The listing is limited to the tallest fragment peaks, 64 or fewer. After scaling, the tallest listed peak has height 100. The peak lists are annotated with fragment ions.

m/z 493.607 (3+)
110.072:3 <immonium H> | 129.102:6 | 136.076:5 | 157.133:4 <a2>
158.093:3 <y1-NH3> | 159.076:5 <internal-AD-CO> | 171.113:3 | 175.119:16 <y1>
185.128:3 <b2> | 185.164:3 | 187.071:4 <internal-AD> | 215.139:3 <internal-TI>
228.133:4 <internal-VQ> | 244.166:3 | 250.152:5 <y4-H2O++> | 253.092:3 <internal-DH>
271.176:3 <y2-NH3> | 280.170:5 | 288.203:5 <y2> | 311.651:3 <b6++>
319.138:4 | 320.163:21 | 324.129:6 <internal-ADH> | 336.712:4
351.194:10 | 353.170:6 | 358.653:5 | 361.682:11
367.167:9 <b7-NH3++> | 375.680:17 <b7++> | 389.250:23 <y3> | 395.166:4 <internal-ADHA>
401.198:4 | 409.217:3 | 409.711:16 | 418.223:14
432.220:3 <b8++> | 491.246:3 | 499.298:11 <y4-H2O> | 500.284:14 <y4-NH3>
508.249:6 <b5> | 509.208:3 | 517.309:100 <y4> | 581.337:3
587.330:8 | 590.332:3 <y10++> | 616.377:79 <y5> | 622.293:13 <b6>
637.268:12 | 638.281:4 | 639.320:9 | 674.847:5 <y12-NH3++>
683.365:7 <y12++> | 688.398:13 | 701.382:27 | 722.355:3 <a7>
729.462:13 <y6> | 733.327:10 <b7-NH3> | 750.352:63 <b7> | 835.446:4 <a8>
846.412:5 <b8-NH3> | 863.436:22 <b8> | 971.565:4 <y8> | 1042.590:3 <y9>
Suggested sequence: IADHANQLVQTIR
Confidence: almost certain
Lower-ranked matches: none found
Monoisotopic mass: 1477.8001 Da
Bonds covered: 12 of 12
Measured neutral mass: 1477.799 Da
Order not fixed by the main ion series: none

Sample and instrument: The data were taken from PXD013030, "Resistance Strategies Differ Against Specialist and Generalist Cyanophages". Sample conditions: organism: Synechococcus; treatment: uninfected. Proteins were cut into peptides with trypsin. The mass spectrometer used was Q Exactive, with HCD as the fragmentation method.